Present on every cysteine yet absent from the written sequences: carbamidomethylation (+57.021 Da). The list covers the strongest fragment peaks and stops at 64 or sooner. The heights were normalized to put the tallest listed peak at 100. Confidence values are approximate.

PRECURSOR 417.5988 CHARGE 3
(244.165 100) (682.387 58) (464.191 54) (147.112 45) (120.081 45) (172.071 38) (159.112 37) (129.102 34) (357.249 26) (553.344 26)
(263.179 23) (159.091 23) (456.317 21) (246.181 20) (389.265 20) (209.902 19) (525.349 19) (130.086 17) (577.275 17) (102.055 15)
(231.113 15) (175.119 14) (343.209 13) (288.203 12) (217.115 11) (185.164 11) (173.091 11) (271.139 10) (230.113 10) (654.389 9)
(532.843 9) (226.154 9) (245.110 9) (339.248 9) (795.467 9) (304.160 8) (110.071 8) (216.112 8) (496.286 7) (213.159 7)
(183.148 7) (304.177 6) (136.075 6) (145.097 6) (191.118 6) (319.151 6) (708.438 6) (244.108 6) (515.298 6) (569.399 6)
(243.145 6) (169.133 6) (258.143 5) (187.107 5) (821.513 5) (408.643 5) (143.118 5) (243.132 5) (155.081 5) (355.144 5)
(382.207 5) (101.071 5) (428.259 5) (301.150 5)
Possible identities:
- SVRPIEIVLPK [confident]
Chemical formula: C58H103N15O15 | Calculated monoisotopic mass: 1249.7758 Da | Intensity explained: 47% | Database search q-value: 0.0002 | Protein match: C3 and PZP-like alpha-2-macroglobulin domain-containing protein 8 (LOC116306501, A0A6P8J4K2) | Residues: 1637-1647 | Residues whose order the peaks leave open: S1-V2, P4-I5
Fragment matches:
- immonium E, 102.055
- y1-H2O, 129.102
- y1-NH3, 130.086
- y1, 147.112
- a2, 159.112
- b2, 187.107
- y2-H2O, 226.154
- y2, 244.165
- b3, 343.209
- y3, 357.249
- y4, 456.317
- RPIE internal, 496.286
- a5, 525.349
- y9(2+), 532.843
- b5, 553.344
- y5, 569.399
- a6, 654.389
- b6, 682.387
- b7, 795.467

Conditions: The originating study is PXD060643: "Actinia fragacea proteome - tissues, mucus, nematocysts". Sampled organism(s): Actinia fragacea. Recorded for this sample: extract: SDT buffer protein extract, trypsin digest. Enzyme: trypsin. Acquired on Q Exactive HF.